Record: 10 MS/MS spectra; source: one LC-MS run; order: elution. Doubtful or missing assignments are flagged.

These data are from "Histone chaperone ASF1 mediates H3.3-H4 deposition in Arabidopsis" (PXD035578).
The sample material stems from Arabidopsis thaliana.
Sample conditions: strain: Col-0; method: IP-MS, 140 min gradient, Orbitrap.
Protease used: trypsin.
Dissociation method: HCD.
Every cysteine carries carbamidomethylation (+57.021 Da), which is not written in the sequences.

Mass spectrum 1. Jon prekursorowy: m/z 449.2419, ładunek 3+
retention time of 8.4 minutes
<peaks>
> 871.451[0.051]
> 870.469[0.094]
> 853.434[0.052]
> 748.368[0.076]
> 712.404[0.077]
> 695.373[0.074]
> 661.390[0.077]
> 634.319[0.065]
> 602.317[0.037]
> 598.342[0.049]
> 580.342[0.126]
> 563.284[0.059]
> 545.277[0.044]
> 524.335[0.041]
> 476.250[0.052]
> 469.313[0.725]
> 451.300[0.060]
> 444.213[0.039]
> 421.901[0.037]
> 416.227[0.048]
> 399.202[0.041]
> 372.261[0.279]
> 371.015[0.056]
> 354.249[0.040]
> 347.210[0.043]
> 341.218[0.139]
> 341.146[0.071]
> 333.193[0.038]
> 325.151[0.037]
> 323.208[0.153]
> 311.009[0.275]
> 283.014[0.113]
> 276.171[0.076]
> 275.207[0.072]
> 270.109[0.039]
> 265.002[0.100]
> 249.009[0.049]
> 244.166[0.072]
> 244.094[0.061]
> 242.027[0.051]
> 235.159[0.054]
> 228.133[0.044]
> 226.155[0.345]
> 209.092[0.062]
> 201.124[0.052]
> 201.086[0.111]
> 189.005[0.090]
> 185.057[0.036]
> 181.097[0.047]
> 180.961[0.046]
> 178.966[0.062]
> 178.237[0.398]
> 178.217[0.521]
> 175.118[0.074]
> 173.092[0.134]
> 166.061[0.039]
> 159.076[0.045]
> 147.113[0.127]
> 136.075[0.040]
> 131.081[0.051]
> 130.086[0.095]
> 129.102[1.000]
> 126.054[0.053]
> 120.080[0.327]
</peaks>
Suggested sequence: FKAESANEPPKK
Probability correct: 99%
Modifications: none
Bond coverage: 10 of 11
Neutral mass: 1344.704 Da
Marked peaks: 120.080 (Imm-F), 129.102 (y1-H2O), 130.086 (y1-NH3), 147.113 (y1), 235.159 (y4^2), 275.207 (y2), 276.171 (b2), 323.208 (int. PPK), 341.146 (int. NEP), 347.210 (b3), 354.249 (y3-H2O), 372.261 (y3), 451.300 (y4-H2O), 469.313 (y4), 476.250 (b4), 545.277 (b5-H2O), 563.284 (b5), 580.342 (y5-H2O), 634.319 (b6), 695.373 (y6-NH3), 712.404 (y6), 748.368 (b7), 853.434 (y8-NH3), 870.469 (y8)

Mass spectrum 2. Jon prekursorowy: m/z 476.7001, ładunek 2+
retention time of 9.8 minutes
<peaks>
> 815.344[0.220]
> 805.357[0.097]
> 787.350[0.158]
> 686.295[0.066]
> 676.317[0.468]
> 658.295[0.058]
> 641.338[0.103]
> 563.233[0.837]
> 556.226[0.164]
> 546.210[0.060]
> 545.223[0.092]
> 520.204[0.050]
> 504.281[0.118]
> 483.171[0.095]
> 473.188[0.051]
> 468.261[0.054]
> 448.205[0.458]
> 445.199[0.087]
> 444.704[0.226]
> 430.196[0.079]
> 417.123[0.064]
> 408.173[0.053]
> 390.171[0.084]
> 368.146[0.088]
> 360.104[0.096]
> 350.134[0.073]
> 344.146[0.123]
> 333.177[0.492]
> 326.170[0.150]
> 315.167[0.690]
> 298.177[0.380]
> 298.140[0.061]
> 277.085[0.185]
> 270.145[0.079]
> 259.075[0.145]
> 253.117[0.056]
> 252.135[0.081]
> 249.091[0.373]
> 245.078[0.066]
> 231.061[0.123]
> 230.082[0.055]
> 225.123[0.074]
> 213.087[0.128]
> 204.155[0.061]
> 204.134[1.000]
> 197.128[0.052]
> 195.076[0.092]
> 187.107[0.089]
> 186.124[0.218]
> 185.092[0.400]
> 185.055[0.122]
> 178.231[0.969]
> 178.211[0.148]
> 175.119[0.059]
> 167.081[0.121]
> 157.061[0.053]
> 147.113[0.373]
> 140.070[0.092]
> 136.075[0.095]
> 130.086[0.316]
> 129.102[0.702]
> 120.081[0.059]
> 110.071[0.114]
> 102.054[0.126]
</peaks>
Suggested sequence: M(ox)EIDDEGK
Probability correct: 99%
Modifications: oxidation on M1
Bond coverage: 7 of 7
Neutral mass: 951.386 Da
Marked peaks: 102.054 (Imm-E), 129.102 (y1-H2O), 130.086 (y1-NH3), 147.113 (y1), 186.124 (y2-H2O), 187.107 (y2-NH3), 204.134 (y2), 213.087 (b2-CH4SO), 231.061 (int. DD), 245.078 (int. DE), 249.091 (a2), 259.075 (b2-H2O), 277.085 (b2), 315.167 (y3-H2O), 326.170 (b3-CH4SO), 333.177 (y3), 344.146 (int. IDD), 360.104 (int. DDE), 390.171 (b3), 417.123 (int. DDEG), 430.196 (y4-H2O), 444.704 (precursor-CH4SO^2), 448.205 (y4), 473.188 (int. EIDD), 545.223 (y5-H2O), 546.210 (y5-NH3), 556.226 (b5-CH4SO), 563.233 (y5), 676.317 (y6), 787.350 (y7-H2O), 805.357 (y7)

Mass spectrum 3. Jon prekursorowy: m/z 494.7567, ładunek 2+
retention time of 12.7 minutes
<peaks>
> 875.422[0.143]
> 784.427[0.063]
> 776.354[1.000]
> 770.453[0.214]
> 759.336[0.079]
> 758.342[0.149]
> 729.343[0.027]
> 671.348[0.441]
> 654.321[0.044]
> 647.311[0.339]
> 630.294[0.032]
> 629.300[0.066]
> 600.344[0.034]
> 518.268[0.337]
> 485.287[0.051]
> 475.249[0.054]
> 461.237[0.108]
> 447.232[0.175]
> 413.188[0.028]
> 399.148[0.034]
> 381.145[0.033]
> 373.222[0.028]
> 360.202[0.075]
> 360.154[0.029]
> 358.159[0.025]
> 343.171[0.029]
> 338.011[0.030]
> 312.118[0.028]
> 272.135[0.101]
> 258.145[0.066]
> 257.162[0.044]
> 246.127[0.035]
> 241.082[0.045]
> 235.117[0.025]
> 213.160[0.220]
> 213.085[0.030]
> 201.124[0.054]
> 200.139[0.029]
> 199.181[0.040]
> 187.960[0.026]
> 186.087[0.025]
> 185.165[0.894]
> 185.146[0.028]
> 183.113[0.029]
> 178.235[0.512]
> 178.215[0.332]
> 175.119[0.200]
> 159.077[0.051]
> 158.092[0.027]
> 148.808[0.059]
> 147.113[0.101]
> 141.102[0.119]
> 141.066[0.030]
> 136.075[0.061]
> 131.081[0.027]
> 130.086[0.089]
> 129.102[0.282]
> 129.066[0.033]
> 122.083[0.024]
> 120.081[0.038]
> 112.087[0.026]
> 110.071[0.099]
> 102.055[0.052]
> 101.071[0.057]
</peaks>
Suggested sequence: LVEEASANR
Probability correct: 99%
Modifications: none
Bond coverage: 7 of 8
Neutral mass: 987.499 Da
Marked peaks: 102.055 (Imm-E), 112.087 (Imm-R-NH3), 131.081 (int. AS-CO), 141.066 (int. AS-H2O), 158.092 (y1-NH3), 159.077 (int. AS), 175.119 (y1), 185.165 (a2), 186.087 (int. AN), 213.160 (b2), 272.135 (y2-NH3), 343.171 (y3-NH3), 358.159 (int. VEE), 360.202 (y3), 447.232 (y4), 518.268 (y5), 629.300 (y6-H2O), 647.311 (y6), 758.342 (y7-H2O), 776.354 (y7), 875.422 (y8)

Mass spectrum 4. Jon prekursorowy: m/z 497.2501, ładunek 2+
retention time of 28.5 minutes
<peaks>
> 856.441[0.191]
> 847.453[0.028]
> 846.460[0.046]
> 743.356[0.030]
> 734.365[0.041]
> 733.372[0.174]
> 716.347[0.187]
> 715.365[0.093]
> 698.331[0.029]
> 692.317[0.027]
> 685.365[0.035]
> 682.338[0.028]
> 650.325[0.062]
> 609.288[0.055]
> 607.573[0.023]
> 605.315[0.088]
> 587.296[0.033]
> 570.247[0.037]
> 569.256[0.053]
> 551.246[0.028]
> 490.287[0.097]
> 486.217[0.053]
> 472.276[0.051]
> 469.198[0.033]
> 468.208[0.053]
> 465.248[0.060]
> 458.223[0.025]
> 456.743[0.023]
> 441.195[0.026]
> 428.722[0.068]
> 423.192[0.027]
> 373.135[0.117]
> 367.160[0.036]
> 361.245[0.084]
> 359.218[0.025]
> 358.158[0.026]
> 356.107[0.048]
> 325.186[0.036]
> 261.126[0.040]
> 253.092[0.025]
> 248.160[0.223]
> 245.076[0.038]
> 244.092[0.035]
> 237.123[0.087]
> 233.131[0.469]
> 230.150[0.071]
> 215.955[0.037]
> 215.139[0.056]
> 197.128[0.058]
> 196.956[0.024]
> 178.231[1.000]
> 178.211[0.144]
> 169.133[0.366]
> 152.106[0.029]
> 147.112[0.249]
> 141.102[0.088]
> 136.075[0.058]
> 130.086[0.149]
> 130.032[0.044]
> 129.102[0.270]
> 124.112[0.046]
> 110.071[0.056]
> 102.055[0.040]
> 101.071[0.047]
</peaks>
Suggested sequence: M(ox)IQDELTK
Probability correct: 99%
Modifications: oxidation on M1
Bond coverage: 7 of 7
Neutral mass: 992.486 Da
Marked peaks: 101.071 (Imm-Q), 102.055 (Imm-E), 129.102 (y1-H2O), 130.086 (y1-NH3), 147.112 (y1), 197.128 (b2-CH4SO), 230.150 (y2-H2O), 233.131 (a2), 248.160 (y2), 261.126 (b2), 325.186 (b3-CH4SO), 358.158 (int. DEL), 361.245 (y3), 373.135 (int. QDE), 465.248 (precursor-CH4SO^2), 472.276 (y4-H2O), 486.217 (int. IQDE), 490.287 (y4), 569.256 (b5-CH4SO), 587.296 (y5-H2O), 605.315 (y5), 682.338 (b6-CH4SO), 715.365 (y6-H2O), 716.347 (y6-NH3), 733.372 (y6), 846.460 (y7)

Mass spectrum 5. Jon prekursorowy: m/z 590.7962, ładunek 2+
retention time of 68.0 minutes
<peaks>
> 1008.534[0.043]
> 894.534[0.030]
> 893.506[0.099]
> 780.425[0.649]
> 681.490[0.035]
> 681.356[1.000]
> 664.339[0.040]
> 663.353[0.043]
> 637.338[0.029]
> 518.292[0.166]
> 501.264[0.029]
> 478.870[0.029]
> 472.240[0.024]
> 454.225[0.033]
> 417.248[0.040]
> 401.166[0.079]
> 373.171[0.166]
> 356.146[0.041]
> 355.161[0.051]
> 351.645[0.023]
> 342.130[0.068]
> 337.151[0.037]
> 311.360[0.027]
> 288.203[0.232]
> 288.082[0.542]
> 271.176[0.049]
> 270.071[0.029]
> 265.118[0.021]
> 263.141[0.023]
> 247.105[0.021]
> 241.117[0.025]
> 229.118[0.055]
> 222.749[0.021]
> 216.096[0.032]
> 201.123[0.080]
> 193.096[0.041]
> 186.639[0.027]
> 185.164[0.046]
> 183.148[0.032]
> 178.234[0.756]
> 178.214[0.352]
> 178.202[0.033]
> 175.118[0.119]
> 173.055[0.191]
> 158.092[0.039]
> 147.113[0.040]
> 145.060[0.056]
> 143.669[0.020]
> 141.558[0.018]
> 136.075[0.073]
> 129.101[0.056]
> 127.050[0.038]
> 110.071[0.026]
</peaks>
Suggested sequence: GDDLVYTELR
Probability correct: 99%
Modifications: none
Bond coverage: 8 of 9
Neutral mass: 1179.578 Da
Marked peaks: 136.075 (Imm-Y), 145.060 (a2), 158.092 (y1-NH3), 173.055 (b2), 175.118 (y1), 201.123 (int. DL-CO), 229.118 (int. DL), 263.141 (int. VY), 265.118 (int. YT), 270.071 (b3-H2O), 271.176 (y2-NH3), 288.082 (b3), 288.203 (y2), 373.171 (a4), 401.166 (b4), 417.248 (y3), 501.264 (y4-NH3), 518.292 (y4), 681.356 (y5), 780.425 (y6), 893.506 (y7), 1008.534 (y8)

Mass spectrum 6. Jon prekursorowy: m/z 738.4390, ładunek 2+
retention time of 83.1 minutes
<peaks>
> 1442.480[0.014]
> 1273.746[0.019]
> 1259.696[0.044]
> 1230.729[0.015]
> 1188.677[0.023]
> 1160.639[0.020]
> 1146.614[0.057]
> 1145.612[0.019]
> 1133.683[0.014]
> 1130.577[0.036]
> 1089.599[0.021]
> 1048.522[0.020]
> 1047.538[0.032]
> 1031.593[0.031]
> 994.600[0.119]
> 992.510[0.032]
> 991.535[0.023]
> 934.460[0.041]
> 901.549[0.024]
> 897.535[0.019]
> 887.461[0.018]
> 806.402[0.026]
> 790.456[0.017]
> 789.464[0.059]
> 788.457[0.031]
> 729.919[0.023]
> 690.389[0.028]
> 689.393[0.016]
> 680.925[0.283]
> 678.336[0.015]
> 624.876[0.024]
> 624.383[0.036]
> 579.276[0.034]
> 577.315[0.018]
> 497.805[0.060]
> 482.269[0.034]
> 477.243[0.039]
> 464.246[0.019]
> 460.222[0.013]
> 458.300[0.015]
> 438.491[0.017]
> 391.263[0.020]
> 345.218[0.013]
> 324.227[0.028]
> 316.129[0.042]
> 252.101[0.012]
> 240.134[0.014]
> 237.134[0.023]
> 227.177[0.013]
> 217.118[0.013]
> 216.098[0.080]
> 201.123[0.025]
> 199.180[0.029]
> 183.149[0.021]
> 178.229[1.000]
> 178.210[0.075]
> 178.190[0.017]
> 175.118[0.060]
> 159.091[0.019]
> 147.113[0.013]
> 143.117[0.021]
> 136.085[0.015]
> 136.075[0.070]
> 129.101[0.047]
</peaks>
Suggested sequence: DLPRPPAASLAVIR
Probability correct: 99%
Modifications: none
Bond coverage: 8 of 13
Neutral mass: 1474.863 Da
Marked peaks: 175.118 (y1), 201.123 (a2), 240.134 (int. PAA), 458.300 (y4), 482.269 (b4), 497.805 (y10^2), 624.383 (y12^2), 680.925 (y13^2), 729.919 (precursor-NH3^2), 887.461 (b9-H2O), 897.535 (y9), 994.600 (y10), 1089.599 (b11), 1133.683 (y11-NH3), 1188.677 (b12), 1230.729 (y12-NH3)
Apparently also in the isolation window: WELLQQVDTSTR/2 at m/z 738.38, with 316.129 (b2), 464.246 (y4), 678.336 (y6), 806.402 (y7), 934.460 (y8), 1047.538 (y9)

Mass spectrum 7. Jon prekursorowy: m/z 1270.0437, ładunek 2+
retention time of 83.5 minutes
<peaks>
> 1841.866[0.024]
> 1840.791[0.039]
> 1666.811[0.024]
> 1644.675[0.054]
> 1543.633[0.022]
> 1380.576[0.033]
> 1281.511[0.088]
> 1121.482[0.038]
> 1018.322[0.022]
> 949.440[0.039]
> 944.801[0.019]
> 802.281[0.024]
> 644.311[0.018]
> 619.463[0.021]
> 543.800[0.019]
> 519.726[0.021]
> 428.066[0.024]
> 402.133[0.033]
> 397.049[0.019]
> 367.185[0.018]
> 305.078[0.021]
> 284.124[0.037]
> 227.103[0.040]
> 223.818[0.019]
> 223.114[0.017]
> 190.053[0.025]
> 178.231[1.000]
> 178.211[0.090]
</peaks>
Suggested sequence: (ac)-M(ox)DPAPEPVTYVCGDCGQENTLK
Probability correct: 90%
Modifications: acetylation on the N-terminus and oxidation on M1
Bond coverage: 10 of 21
Protein match: DNA-directed RNA polymerases II, IV and V subunit 12 (NRPB12, Q9FLM8)
Neutral mass: 2538.073 Da
Marked peaks: 190.053 (b1), 284.124 (int. DPA), 305.078 (b2), 402.133 (b3), 949.440 (y8), 1121.482 (y10), 1281.511 (y11), 1380.576 (y12), 1543.633 (y13), 1644.675 (y14), 1840.791 (y16)

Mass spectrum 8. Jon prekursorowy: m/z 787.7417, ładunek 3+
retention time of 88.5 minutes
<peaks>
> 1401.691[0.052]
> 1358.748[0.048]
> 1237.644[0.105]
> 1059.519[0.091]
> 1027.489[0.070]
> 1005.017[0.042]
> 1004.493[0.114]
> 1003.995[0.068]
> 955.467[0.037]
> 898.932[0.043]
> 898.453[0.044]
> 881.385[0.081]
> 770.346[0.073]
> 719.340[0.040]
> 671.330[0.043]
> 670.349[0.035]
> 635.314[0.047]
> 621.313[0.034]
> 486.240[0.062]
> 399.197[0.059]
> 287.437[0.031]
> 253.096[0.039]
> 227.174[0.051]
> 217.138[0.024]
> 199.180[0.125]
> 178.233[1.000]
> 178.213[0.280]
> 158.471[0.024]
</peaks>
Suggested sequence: IIQPIGSHDYPIEDLALSHDK
Probability correct: 99%
Modifications: none
Bond coverage: 10 of 20
Neutral mass: 2360.203 Da
Marked peaks: 199.180 (a2), 227.174 (b2), 399.197 (y3), 486.240 (y4), 670.349 (y6), 898.453 (y8), 898.932 (y16^2), 955.467 (y17^2), 1003.995 (y18^2), 1004.493 (y18^2 isotope), 1027.489 (y9), 1059.519 (y19-NH3^2), 1237.644 (y11)

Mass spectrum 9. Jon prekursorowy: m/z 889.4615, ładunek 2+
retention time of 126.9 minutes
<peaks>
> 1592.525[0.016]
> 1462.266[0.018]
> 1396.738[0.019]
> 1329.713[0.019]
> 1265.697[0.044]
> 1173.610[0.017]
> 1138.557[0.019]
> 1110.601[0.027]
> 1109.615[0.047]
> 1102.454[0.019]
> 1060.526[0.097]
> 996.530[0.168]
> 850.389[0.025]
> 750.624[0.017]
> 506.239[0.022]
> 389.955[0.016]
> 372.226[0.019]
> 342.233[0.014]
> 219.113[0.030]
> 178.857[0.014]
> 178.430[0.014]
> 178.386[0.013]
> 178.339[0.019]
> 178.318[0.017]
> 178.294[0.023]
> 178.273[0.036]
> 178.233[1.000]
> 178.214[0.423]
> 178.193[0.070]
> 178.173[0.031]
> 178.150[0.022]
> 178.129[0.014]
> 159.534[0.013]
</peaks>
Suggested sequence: FAVMGVIPLGCLPM(ox)TR
Probability correct: 90%
Modifications: oxidation on M14
Bond coverage: 5 of 15
Neutral mass: 1776.908 Da
Marked peaks: 219.113 (b2), 506.239 (b5), 850.389 (y7), 996.530 (y9-CH4SO), 1060.526 (y9), 1109.615 (y10-CH4SO), 1173.610 (y10), 1265.697 (y12-CH4SO), 1396.738 (y13-CH4SO)

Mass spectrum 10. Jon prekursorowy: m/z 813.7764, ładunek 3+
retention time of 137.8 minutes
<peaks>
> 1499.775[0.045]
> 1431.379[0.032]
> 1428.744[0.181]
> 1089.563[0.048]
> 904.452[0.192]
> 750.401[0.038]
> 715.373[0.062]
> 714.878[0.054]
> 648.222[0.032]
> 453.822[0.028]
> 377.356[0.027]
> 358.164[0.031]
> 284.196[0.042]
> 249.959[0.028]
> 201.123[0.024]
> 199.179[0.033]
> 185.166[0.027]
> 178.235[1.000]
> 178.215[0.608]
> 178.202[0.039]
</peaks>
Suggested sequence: GLISVEDLLAPLEGKPGFNDLNK
Probability correct: 60%
Neutral mass: 2438.307 Da
Marked peaks: 284.196 (b3), 714.878 (y13^2), 715.373 (y13^2 isotope), 750.401 (y14^2), 904.452 (y8), 1089.563 (y10), 1428.744 (y13), 1499.775 (y14)